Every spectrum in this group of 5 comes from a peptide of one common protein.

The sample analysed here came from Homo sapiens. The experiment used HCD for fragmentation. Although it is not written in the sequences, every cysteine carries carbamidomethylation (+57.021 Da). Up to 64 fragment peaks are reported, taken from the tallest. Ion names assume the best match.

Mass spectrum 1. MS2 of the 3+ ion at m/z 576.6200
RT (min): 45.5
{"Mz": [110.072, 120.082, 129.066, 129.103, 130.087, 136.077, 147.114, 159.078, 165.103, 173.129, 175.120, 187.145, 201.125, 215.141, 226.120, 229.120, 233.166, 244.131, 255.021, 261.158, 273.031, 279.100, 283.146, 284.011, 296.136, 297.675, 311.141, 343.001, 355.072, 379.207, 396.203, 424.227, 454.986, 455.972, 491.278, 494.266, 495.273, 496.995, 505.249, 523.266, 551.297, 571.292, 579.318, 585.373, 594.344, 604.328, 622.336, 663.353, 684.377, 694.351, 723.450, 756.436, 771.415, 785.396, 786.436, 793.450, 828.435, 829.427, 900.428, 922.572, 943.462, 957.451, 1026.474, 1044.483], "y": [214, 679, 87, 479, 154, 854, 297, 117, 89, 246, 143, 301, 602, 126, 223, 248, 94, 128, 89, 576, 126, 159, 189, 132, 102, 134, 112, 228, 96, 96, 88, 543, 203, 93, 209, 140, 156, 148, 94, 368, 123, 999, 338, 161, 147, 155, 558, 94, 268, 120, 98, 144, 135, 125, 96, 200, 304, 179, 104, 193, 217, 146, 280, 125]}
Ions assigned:
110.072 imm(H)
120.082 imm(F)
129.066 b(2)
129.103 y(1)-H2O
130.087 y(1)-NH3
136.077 imm(Y)
147.114 y(1)
159.078 internal GT
173.129 internal SL-CO
201.125 internal SL
244.131 y(2)-NH3
261.158 y(2)
279.100 internal YN(deam)
283.146 internal FY-CO
296.136 internal TGH
311.141 internal FY
424.227 y(3)
495.273 a(6)
523.266 b(6)
571.292 y(4)
594.344 a(7)
604.328 b(7)-H2O
622.336 b(7)
684.377 y(5)
771.415 y(6)
785.396 b(8)
828.435 y(7)
900.428 b(9)
943.462 y(8)
957.451 b(10)
1026.474 b(11)-H2O
1044.483 b(11)
Matches:
- AGTGHVVYN(deam)GSLFYNK - firm

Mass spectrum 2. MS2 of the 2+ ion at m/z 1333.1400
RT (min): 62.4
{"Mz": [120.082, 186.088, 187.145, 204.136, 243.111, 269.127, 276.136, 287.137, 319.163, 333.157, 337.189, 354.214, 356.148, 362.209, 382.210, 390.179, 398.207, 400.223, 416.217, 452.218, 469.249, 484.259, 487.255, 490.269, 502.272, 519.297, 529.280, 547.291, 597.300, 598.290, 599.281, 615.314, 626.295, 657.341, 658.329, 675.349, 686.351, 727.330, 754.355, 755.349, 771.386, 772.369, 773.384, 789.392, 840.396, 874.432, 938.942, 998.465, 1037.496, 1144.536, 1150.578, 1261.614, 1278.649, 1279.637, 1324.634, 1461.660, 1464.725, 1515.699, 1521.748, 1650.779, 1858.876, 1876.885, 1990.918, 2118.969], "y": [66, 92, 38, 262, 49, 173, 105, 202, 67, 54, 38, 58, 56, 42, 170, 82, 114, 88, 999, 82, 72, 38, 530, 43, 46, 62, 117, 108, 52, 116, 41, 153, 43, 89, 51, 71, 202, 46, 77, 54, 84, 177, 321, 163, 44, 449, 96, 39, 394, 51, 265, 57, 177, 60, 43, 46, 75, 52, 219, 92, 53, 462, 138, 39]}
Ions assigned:
120.082 imm(F)
186.088 b(2)
204.136 y(2)
243.111 internal QN
269.127 b(3)-H2O
276.136 internal FQ
287.137 b(3)
319.163 y(3)
356.148 internal PEE
362.209 internal TLF
382.210 b(4)-H2O
390.179 internal FQN
398.207 y(4)-H2O
400.223 b(4)
416.217 y(4)
469.249 y(5)-H2O
487.255 y(5)
490.269 internal QTLF
519.297 a(5)
529.280 b(5)-H2O
547.291 b(5)
597.300 y(6)-H2O
598.290 y(6)-NH3
615.314 y(6)
657.341 b(6)-H2O
658.329 b(6)-NH3
675.349 b(6)
686.351 y(7)
771.386 b(7)-H2O
772.369 b(7)-NH3
773.384 y(8)
789.392 b(7)
874.432 y(9)
938.942 y(17)++
998.465 b(9)-NH3
1037.496 y(10)
1144.536 b(10)
1150.578 y(11)
1261.614 y(12)-NH3
1278.649 y(12)
1324.634 precursor-NH3++
1464.725 y(13)
1515.699 b(13)
1521.748 y(14)
1650.779 y(15)
1858.876 y(17)-H2O
1876.885 y(17)
1990.918 y(18)
2118.969 y(19)
Matches:
- GQTLFQNPEEGWQLYTSAQAPDGK - firm

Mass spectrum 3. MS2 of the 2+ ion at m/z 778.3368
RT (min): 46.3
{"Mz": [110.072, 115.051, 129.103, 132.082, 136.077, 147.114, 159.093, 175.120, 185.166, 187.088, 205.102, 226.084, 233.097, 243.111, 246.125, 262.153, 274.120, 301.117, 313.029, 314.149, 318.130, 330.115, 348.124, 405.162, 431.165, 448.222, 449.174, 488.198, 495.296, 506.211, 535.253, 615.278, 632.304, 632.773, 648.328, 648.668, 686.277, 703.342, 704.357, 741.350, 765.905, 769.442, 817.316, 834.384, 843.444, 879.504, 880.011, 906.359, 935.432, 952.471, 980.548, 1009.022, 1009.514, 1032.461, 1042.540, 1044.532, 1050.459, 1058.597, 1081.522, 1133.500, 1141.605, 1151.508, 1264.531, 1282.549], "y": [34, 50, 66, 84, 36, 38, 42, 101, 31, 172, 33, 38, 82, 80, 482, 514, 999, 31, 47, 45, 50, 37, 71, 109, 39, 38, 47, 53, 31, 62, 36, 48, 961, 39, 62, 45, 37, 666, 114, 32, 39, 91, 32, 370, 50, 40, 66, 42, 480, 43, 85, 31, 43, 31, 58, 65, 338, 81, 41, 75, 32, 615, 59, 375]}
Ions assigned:
159.093 imm(W)
175.120 y(1)
205.102 internal MT-CO
233.097 internal MT
246.125 a(2)
262.153 y(2)
274.120 b(2)
318.130 internal WM
330.115 internal MTD-H2O
348.124 internal MTD
405.162 b(3)
448.222 y(4)
449.174 internal MTDT
488.198 b(4)-H2O
506.211 b(4)
535.253 y(5)
615.278 y(6)-NH3
632.304 y(6)
632.773 y(12)-H2O++
703.342 y(7)
834.384 y(8)
906.359 b(8)-H2O
935.432 y(9)
1050.459 y(10)
1133.500 y(11)-H2O
1151.508 y(11)
1264.531 y(12)-H2O
1282.549 y(12)
Matches:
- SWMTDTMAPSADSR - firm

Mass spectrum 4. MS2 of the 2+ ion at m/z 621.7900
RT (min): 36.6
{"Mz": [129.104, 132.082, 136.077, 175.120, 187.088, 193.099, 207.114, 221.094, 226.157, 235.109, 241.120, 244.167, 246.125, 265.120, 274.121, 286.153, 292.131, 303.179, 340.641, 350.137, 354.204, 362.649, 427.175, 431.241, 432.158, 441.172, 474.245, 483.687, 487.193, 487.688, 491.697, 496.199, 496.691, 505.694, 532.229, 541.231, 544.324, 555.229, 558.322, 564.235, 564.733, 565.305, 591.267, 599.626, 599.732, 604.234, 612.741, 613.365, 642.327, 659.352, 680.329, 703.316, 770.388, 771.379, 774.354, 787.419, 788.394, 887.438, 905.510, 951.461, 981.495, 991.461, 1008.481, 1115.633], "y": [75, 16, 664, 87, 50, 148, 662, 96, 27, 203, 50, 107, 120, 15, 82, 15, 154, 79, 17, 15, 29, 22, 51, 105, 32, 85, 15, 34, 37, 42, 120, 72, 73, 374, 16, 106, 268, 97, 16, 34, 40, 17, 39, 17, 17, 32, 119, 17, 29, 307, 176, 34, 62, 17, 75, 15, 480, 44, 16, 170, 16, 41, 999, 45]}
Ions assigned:
136.077 imm(Y)
175.120 y(1)
193.099 internal YG-CO
207.114 a(2)
221.094 internal YG
235.109 b(2)
274.121 b(3)-H2O
286.153 y(2)-NH3
292.131 b(3)
303.179 y(2)
350.137 internal GYE
431.241 y(3)
544.324 y(4)
642.327 y(5)-NH3
659.352 y(5)
770.388 y(6)-H2O
788.394 y(6)
951.461 y(7)
991.461 y(8)-NH3
1008.481 y(8)
Matches:
- AYGYEDLQQR - good

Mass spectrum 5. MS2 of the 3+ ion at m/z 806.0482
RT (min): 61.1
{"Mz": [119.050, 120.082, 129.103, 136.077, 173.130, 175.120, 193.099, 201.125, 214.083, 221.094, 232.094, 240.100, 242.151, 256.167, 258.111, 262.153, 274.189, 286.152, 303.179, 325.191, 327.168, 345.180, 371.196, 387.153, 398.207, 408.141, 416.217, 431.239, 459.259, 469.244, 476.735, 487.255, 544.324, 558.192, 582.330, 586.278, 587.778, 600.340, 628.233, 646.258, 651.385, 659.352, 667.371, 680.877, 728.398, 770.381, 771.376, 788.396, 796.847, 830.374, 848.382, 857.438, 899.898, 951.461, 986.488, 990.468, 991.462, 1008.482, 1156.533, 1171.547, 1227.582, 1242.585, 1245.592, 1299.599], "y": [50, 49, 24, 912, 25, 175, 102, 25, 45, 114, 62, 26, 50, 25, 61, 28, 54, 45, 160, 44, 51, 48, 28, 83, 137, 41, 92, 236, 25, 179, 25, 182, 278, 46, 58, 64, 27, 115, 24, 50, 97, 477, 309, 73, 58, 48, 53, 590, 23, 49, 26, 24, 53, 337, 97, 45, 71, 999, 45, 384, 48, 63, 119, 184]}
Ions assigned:
136.077 imm(Y)
173.130 internal SL-CO
175.120 y(1)
193.099 internal YG-CO
201.125 internal SL
214.083 b(3)-H2O
221.094 internal YG
232.094 b(3)
240.100 internal QE-H2O
242.151 internal IQ
256.167 internal LAA
258.111 internal QE
286.152 y(2)-NH3
303.179 y(2)
327.168 b(4)-H2O
345.180 b(4)
371.196 internal IQE
387.153 internal QEE
398.207 b(5)-H2O
408.141 internal YED
416.217 b(5)
431.239 y(3)
459.259 a(6)
469.244 b(6)-H2O
487.255 b(6)
544.324 y(4)
582.330 b(7)-H2O
586.278 y(9)++
600.340 b(7)
659.352 y(5)
728.398 b(8)
770.381 y(6)-H2O
771.376 y(6)-NH3
788.396 y(6)
857.438 b(9)
899.898 y(15)-H2O++
951.461 y(7)
986.488 b(10)
990.468 y(8)-H2O
991.462 y(8)-NH3
1008.482 y(8)
1156.533 b(12)-H2O
1171.547 y(9)
1227.582 b(13)-H2O
1242.585 y(10)
1245.592 b(13)
1299.599 y(11)
Matches:
- SGSLAAIQEEMGAYGYEDLQQR - firm

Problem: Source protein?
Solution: Noelin-2 (OLFM2, O95897).

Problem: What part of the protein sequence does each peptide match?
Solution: GQTLFQNPEEGWQLYTSAQAPDGK (20-43), SGSLAAIQEEMGAYGYEDLQQR (157-178), AYGYEDLQQR (169-178), SWMTDTMAPSADSR (216-229), AGTGHVVYNGSLFYNK (267-282).

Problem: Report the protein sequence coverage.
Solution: 76 of 454 residues; coverage 17%.